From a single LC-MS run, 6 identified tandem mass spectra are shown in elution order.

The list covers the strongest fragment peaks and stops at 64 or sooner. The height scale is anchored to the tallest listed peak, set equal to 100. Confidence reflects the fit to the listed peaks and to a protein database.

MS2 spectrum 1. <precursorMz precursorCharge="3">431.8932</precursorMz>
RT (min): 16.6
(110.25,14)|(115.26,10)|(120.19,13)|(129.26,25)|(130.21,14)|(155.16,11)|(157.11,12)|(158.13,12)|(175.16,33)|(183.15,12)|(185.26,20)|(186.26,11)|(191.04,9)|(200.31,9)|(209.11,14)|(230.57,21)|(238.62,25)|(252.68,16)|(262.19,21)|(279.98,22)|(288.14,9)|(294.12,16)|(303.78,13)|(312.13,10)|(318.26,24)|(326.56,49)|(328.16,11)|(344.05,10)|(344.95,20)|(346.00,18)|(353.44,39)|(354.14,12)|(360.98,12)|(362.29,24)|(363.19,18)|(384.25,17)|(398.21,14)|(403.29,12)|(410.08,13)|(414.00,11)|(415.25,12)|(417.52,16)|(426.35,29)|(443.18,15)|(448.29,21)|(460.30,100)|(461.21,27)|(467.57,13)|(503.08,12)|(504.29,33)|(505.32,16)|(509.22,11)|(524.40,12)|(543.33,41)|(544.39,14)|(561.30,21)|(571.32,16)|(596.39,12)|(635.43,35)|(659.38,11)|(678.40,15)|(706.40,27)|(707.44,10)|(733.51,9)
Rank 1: HRPLMAQPGMR 0.99
Fragment ions:
(110.25,14) (?)|(115.26,10) (?)|(120.19,13) (?)|(129.26,25) (?)|(130.21,14) (?)|(155.16,11) (?)|(157.11,12) (y1-18)|(158.13,12) (y1-17)|(175.16,33) (y1)|(183.15,12) (?)|(185.26,20) (?)|(186.26,11) (?)|(191.04,9) (?)|(200.31,9) (?)|(209.11,14) (?)|(230.57,21) (?)|(238.62,25) (?)|(252.68,16) (b4^2)|(262.19,21) (?)|(279.98,22) (?)|(288.14,9) (y2-18)|(294.12,16) (b2)|(303.78,13) (?)|(312.13,10) (?)|(318.26,24) (b5^2)|(326.56,49) (?)|(328.16,11) (?)|(344.05,10) (?)|(344.95,20) (?)|(346.00,18) (?)|(353.44,39) (b6^2)|(354.14,12) (?)|(360.98,12) (?)|(362.29,24) (?)|(363.19,18) (?)|(384.25,17) (?)|(398.21,14) (?)|(403.29,12) (?)|(410.08,13) (?)|(414.00,11) (?)|(415.25,12) (?)|(417.52,16) (?)|(426.35,29) (?)|(443.18,15) (?)|(448.29,21) (?)|(460.30,100) (y4)|(461.21,27) (y4 13C)|(467.57,13) (?)|(503.08,12) (?)|(504.29,33) (b4)|(505.32,16) (?)|(509.22,11) (?)|(524.40,12) (?)|(543.33,41) (?)|(544.39,14) (?)|(561.30,21) (?)|(571.32,16) (?)|(596.39,12) (?)|(635.43,35) (b5)|(659.38,11) (y6)|(678.40,15) (?)|(706.40,27) (b6)|(707.44,10) (b6 13C)|(733.51,9) (?)

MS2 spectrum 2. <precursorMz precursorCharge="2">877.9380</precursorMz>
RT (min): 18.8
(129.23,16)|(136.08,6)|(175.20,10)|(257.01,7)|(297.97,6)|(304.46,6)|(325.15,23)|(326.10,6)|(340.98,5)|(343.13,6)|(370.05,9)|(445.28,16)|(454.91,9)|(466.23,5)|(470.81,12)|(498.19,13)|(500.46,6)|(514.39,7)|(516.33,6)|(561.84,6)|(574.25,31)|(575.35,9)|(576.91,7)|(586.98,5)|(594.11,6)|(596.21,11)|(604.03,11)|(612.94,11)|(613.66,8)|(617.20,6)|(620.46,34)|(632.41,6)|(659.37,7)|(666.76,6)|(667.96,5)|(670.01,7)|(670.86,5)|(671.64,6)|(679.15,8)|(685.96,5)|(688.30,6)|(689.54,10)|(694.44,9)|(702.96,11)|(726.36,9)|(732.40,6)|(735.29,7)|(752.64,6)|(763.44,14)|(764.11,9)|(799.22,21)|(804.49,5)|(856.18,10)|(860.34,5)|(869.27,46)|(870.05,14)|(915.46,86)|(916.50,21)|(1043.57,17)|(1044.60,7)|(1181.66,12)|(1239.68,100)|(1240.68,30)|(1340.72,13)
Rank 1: ASAGQTPVKPEDEAQAR 0.99
Fragment ions:
(129.23,16) (?)|(136.08,6) (?)|(175.20,10) (y1)|(257.01,7) (?)|(297.97,6) (?)|(304.46,6) (?)|(325.15,23) (?)|(326.10,6) (?)|(340.98,5) (?)|(343.13,6) (?)|(370.05,9) (?)|(445.28,16) (y4)|(454.91,9) (?)|(466.23,5) (?)|(470.81,12) (?)|(498.19,13) (b6-18)|(500.46,6) (?)|(514.39,7) (?)|(516.33,6) (b6)|(561.84,6) (?)|(574.25,31) (y5)|(575.35,9) (y5 13C)|(576.91,7) (?)|(586.98,5) (?)|(594.11,6) (?)|(596.21,11) (b7-17)|(604.03,11) (?)|(612.94,11) (?)|(613.66,8) (?)|(617.20,6) (?)|(620.46,34) (y11^2)|(632.41,6) (?)|(659.37,7) (?)|(666.76,6) (?)|(667.96,5) (?)|(670.01,7) (?)|(670.86,5) (?)|(671.64,6) (?)|(679.15,8) (?)|(685.96,5) (?)|(688.30,6) (?)|(689.54,10) (y6)|(694.44,9) (b8-18)|(702.96,11) (?)|(726.36,9) (?)|(732.40,6) (?)|(735.29,7) (?)|(752.64,6) (?)|(763.44,14) (y14^2)|(764.11,9) (?)|(799.22,21) (y15^2)|(804.49,5) (?)|(856.18,10) (?)|(860.34,5) (?)|(869.27,46) (prec-18^2)|(870.05,14) (?)|(915.46,86) (y8)|(916.50,21) (y8 13C)|(1043.57,17) (y9)|(1044.60,7) (y9 13C)|(1181.66,12) (b12)|(1239.68,100) (y11)|(1240.68,30) (y11 13C)|(1340.72,13) (y12)

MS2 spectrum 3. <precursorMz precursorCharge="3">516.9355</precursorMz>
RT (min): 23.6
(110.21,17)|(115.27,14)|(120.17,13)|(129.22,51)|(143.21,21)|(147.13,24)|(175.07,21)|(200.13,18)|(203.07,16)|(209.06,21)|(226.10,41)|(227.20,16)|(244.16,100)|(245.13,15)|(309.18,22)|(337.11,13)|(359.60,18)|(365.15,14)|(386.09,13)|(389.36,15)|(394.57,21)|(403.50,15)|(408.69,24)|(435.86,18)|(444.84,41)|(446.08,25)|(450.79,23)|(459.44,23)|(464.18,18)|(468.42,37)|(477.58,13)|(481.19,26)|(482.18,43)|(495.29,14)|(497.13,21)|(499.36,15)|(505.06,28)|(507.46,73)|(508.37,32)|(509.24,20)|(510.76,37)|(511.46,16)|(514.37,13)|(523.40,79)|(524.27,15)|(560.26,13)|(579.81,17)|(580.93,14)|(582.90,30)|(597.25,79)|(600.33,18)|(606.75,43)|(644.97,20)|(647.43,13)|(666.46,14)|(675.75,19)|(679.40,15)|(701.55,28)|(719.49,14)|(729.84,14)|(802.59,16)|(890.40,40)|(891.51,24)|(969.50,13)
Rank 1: GAAHGEVGHTQFLPK 0.99
Fragment ions:
(110.21,17) (immonium H)|(115.27,14) (?)|(120.17,13) (immonium F)|(129.22,51) (b2)|(143.21,21) (?)|(147.13,24) (y1)|(175.07,21) (?)|(200.13,18) (b3)|(203.07,16) (?)|(209.06,21) (?)|(226.10,41) (?)|(227.20,16) (?)|(244.16,100) (y2)|(245.13,15) (?)|(309.18,22) (?)|(337.11,13) (b4 or y9-18^3)|(359.60,18) (?)|(365.15,14) (?)|(386.09,13) (?)|(389.36,15) (?)|(394.57,21) (?)|(403.50,15) (?)|(408.69,24) (b9^2)|(435.86,18) (y7^2)|(444.84,41) (?)|(446.08,25) (?)|(450.79,23) (?)|(459.44,23) (b10^2)|(464.18,18) (?)|(468.42,37) (?)|(477.58,13) (?)|(481.19,26) (?)|(482.18,43) (?)|(495.29,14) (?)|(497.13,21) (?)|(499.36,15) (?)|(505.06,28) (?)|(507.46,73) (?)|(508.37,32) (?)|(509.24,20) (?)|(510.76,37) (?)|(511.46,16) (?)|(514.37,13) (?)|(523.40,79) (b6 or b11^2)|(524.27,15) (?)|(560.26,13) (?)|(579.81,17) (?)|(580.93,14) (?)|(582.90,30) (?)|(597.25,79) (b12^2)|(600.33,18) (?)|(606.75,43) (y11^2)|(644.97,20) (?)|(647.43,13) (?)|(666.46,14) (?)|(675.75,19) (y12^2)|(679.40,15) (b8)|(701.55,28) (?)|(719.49,14) (?)|(729.84,14) (?)|(802.59,16) (?)|(890.40,40) (?)|(891.51,24) (?)|(969.50,13) (?)

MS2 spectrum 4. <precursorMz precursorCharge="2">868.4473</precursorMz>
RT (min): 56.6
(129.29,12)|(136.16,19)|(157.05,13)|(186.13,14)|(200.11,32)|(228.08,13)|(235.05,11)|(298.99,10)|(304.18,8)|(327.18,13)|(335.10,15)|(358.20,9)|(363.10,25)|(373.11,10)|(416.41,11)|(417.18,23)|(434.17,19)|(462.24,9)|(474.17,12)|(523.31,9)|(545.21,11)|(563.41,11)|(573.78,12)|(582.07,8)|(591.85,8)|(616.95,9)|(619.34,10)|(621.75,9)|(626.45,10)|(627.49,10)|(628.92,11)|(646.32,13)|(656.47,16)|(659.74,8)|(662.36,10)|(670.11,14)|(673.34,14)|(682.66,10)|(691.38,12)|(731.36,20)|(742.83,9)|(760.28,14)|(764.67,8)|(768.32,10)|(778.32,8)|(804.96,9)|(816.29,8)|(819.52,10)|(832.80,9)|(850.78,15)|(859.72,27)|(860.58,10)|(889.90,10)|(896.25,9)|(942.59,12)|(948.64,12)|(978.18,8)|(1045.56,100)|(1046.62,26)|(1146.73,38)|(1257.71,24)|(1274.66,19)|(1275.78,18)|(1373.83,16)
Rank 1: GAAYVQTPETTSLIER 0.99
Fragment ions:
(129.29,12) (b2)|(136.16,19) (immonium Y)|(157.05,13) (y1-18)|(186.13,14) (?)|(200.11,32) (b3)|(228.08,13) (?)|(235.05,11) (?)|(298.99,10) (?)|(304.18,8) (y2)|(327.18,13) (?)|(335.10,15) (a4)|(358.20,9) (?)|(363.10,25) (b4)|(373.11,10) (?)|(416.41,11) (?)|(417.18,23) (y3)|(434.17,19) (a5)|(462.24,9) (b5)|(474.17,12) (?)|(523.31,9) (y9^2)|(545.21,11) (?)|(563.41,11) (?)|(573.78,12) (y10^2)|(582.07,8) (?)|(591.85,8) (?)|(616.95,9) (?)|(619.34,10) (?)|(621.75,9) (?)|(626.45,10) (?)|(627.49,10) (?)|(628.92,11) (?)|(646.32,13) (?)|(656.47,16) (?)|(659.74,8) (?)|(662.36,10) (?)|(670.11,14) (?)|(673.34,14) (b7-18)|(682.66,10) (?)|(691.38,12) (b7)|(731.36,20) (?)|(742.83,9) (?)|(760.28,14) (?)|(764.67,8) (?)|(768.32,10) (?)|(778.32,8) (?)|(804.96,9) (?)|(816.29,8) (?)|(819.52,10) (y7)|(832.80,9) (?)|(850.78,15) (?)|(859.72,27) (prec-18^2)|(860.58,10) (?)|(889.90,10) (?)|(896.25,9) (?)|(942.59,12) (?)|(948.64,12) (y8)|(978.18,8) (?)|(1045.56,100) (y9)|(1046.62,26) (y9 13C)|(1146.73,38) (y10)|(1257.71,24) (y11-17)|(1274.66,19) (y11)|(1275.78,18) (y11 13C)|(1373.83,16) (y12)

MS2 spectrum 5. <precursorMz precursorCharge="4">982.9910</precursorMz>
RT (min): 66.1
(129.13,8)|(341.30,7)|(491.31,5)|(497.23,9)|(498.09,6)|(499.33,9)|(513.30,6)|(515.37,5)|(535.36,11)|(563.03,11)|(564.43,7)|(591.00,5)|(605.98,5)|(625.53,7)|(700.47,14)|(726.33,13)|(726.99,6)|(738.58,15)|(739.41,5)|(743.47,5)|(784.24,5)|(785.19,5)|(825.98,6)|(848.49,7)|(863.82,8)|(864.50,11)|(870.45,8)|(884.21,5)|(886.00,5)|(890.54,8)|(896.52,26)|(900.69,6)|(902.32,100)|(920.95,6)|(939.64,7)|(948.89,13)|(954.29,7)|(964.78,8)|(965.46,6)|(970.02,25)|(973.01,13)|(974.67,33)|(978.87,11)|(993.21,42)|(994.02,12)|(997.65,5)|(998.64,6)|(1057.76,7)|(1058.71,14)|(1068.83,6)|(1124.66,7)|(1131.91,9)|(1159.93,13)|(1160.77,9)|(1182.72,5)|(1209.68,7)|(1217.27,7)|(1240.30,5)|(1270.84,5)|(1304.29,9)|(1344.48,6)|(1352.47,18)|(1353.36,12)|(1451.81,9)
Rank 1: KLVGVQIMQAGTPSSNGFEGSLYNPNDGKTYSGSVTPK 0.99
Fragment ions:
(129.13,8) (y1-18)|(341.30,7) (b3)|(491.31,5) (?)|(497.23,9) (b5)|(498.09,6) (?)|(499.33,9) (b9^2)|(513.30,6) (y5-18)|(515.37,5) (?)|(535.36,11) (?)|(563.03,11) (y11^2 or b11^2)|(564.43,7) (?)|(591.00,5) (?)|(605.98,5) (?)|(625.53,7) (?)|(700.47,14) (?)|(726.33,13) (y14^2)|(726.99,6) (?)|(738.58,15) (b7)|(739.41,5) (b7 13C)|(743.47,5) (?)|(784.24,5) (?)|(785.19,5) (?)|(825.98,6) (?)|(848.49,7) (?)|(863.82,8) (?)|(864.50,11) (y16^2)|(870.45,8) (?)|(884.21,5) (?)|(886.00,5) (?)|(890.54,8) (?)|(896.52,26) (?)|(900.69,6) (?)|(902.32,100) (?)|(920.95,6) (y17^2)|(939.64,7) (?)|(948.89,13) (?)|(954.29,7) (?)|(964.78,8) (?)|(965.46,6) (?)|(970.02,25) (?)|(973.01,13) (b19^2)|(974.67,33) (?)|(978.87,11) (?)|(993.21,42) (y19^2)|(994.02,12) (?)|(997.65,5) (?)|(998.64,6) (?)|(1057.76,7) (y20^2)|(1058.71,14) (?)|(1068.83,6) (?)|(1124.66,7) (y11)|(1131.91,9) (?)|(1159.93,13) (y22^2)|(1160.77,9) (?)|(1182.72,5) (?)|(1209.68,7) (b12-17)|(1217.27,7) (?)|(1240.30,5) (b24^2)|(1270.84,5) (?)|(1304.29,9) (?)|(1344.48,6) (?)|(1352.47,18) (y26^2)|(1353.36,12) (?)|(1451.81,9) (?)

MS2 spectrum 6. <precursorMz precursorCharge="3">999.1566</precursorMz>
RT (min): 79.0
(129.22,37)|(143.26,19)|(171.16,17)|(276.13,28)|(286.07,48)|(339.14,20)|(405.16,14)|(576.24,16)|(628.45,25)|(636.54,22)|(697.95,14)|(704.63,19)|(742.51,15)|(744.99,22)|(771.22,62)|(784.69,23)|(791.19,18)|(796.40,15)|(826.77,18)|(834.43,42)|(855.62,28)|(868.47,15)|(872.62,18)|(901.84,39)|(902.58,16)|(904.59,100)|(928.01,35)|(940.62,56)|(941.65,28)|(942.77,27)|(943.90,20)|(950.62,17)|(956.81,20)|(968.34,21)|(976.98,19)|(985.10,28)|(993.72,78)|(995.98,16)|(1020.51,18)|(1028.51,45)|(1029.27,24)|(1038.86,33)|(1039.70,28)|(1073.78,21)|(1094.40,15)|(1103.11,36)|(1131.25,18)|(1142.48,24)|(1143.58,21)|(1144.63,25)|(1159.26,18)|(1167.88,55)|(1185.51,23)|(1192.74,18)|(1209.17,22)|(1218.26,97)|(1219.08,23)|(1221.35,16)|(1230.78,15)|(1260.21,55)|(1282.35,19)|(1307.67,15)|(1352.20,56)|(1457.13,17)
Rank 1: GLDFKTEEEVVRHPTDSDPFSMLAFK 0.90
Fragment ions:
(129.22,37) (?)|(143.26,19) (?)|(171.16,17) (b2)|(276.13,28) (y2-18)|(286.07,48) (b3)|(339.14,20) (?)|(405.16,14) (a4)|(576.24,16) (?)|(628.45,25) (?)|(636.54,22) (?)|(697.95,14) (?)|(704.63,19) (?)|(742.51,15) (?)|(744.99,22) (?)|(771.22,62) (b13^2)|(784.69,23) (?)|(791.19,18) (b7)|(796.40,15) (?)|(826.77,18) (?)|(834.43,42) (?)|(855.62,28) (?)|(868.47,15) (?)|(872.62,18) (?)|(901.84,39) (b24^3)|(902.58,16) (?)|(904.59,100) (?)|(928.01,35) (?)|(940.62,56) (y8)|(941.65,28) (y8 13C)|(942.77,27) (?)|(943.90,20) (?)|(950.62,17) (b25^3)|(956.81,20) (?)|(968.34,21) (?)|(976.98,19) (?)|(985.10,28) (?)|(993.72,78) (?)|(995.98,16) (?)|(1020.51,18) (?)|(1028.51,45) (b18^2)|(1029.27,24) (?)|(1038.86,33) (y18^2)|(1039.70,28) (?)|(1073.78,21) (?)|(1094.40,15) (?)|(1103.11,36) (y19^2)|(1131.25,18) (?)|(1142.48,24) (y10)|(1143.58,21) (y10 13C)|(1144.63,25) (?)|(1159.26,18) (?)|(1167.88,55) (y20^2)|(1185.51,23) (?)|(1192.74,18) (?)|(1209.17,22) (y21-18^2)|(1218.26,97) (y21^2)|(1219.08,23) (?)|(1221.35,16) (?)|(1230.78,15) (?)|(1260.21,55) (?)|(1282.35,19) (y22^2)|(1307.67,15) (?)|(1352.20,56) (?)|(1457.13,17) (?)

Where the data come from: Origin (species): Methylorubrum extorquens PA1. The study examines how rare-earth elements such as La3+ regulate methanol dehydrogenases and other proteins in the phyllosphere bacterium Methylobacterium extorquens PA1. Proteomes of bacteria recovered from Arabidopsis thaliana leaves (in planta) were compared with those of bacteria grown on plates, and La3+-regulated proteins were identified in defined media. Sample details: strain: PA1; material: bacterial cells. Proteins were subjected to digestion with trypsin. The measurements used Orbitrap Fusion as the mass spectrometer and HCD for fragmentation. MS2 resolution: low (0.5 m/z tolerance).